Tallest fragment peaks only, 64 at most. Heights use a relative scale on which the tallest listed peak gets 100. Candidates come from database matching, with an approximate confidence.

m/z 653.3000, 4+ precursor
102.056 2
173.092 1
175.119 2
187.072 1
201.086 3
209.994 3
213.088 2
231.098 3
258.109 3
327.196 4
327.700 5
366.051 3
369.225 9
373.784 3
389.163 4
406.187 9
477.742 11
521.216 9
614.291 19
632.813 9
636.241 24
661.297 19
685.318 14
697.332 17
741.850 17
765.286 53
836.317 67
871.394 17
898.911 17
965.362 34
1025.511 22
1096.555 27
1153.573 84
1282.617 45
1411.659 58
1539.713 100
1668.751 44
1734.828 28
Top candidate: GGNKEGAAEGAEGAEEGAAGEDGARPPR
Conf.: secure
Other possibilities: nothing close
Theoretical neutral mass: 2609.1702 Da | Intensity explained: 65% | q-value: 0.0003 | Neutral mass: 2609.171 Da
Labelled peaks:
- immonium E, 102.056
- int AE-CO, 173.092
- y1, 175.119
- int EG, 187.072
- int AE, 201.086
- int EGA, 258.109
- y6²⁺, 327.196
- y3, 369.225
- y9²⁺, 477.742
- b7, 614.291
- y13-H2O²⁺, 632.813
- y14-H2O²⁺, 697.332
- y15²⁺, 741.850
- b10, 871.394
- y19²⁺, 898.911
- y10, 1025.511
- y11, 1096.555
- y12, 1153.573
- y13, 1282.617
- y14, 1411.659
- y16, 1539.713
- y17, 1668.751

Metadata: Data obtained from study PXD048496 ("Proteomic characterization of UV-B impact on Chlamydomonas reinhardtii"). Sampled organism(s): Chlamydomonas reinhardtii. Sample details: material: cells, membrane-enriched pellet; treatment: control (UV-B blocked); time: 16 h; medium: High Salt Medium. The protein sample was treated with trypsin for digestion. MS/MS acquired on Q Exactive HF.